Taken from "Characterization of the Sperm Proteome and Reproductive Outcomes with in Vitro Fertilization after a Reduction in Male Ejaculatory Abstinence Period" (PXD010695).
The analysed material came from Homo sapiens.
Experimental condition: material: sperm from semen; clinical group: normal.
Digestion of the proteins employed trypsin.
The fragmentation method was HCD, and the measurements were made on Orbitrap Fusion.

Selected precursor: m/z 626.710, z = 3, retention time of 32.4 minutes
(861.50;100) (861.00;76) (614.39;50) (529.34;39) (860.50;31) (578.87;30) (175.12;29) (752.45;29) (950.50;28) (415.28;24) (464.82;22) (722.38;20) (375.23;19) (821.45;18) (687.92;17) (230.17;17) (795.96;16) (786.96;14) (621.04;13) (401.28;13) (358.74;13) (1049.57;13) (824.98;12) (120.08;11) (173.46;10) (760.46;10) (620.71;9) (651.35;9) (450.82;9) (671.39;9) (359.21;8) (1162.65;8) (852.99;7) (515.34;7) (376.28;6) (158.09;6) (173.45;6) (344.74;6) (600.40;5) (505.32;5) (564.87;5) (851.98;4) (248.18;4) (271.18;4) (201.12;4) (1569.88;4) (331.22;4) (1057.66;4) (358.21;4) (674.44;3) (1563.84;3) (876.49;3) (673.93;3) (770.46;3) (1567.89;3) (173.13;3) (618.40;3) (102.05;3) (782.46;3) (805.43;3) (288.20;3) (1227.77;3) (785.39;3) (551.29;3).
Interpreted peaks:
m/z 175.12: y1
m/z 288.20: y2
m/z 375.23: y3
m/z 651.35: y5
m/z 722.38: y6
m/z 821.45: y7
m/z 950.50: y8
m/z 1049.57: y9
m/z 1162.65: y10
m/z 760.46: y11++
m/z 359.21: b1
m/z 358.74: b2++
m/z 415.28: b3++
m/z 464.82: b4++
m/z 1057.66: b5
m/z 529.34: b5++
m/z 578.87: b6++
m/z 1227.77: b7
m/z 614.39: b7++
m/z 687.92: b8++
m/z 752.45: b9++
m/z 795.96: b10++
m/z 158.09: y1-NH3
m/z 271.18: y2-NH3
m/z 358.21: y3-NH3
m/z 786.96: b10-H2O++
m/z 331.22: a1
m/z 620.71: parent-H2O+++
m/z 173.13: int. SL-CO
m/z 201.12: int. SL
m/z 102.05: Imm-E
m/z 120.08: Imm-F
m/z 230.17: whole tag
m/z 621.04: parent-H2O+++ M+1
Suggested sequence: [+229.1629]-EK[+229.1629]LVEVAFESLR, very high, 99%
Molecular formula: C80[13C]8H146N18[15N]2O24
Theoretical neutral mass: 1877.1028 Da
Explained intensity: 59%
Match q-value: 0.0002
Precursor neutral mass: 1877.108 Da
Order taken from the database: none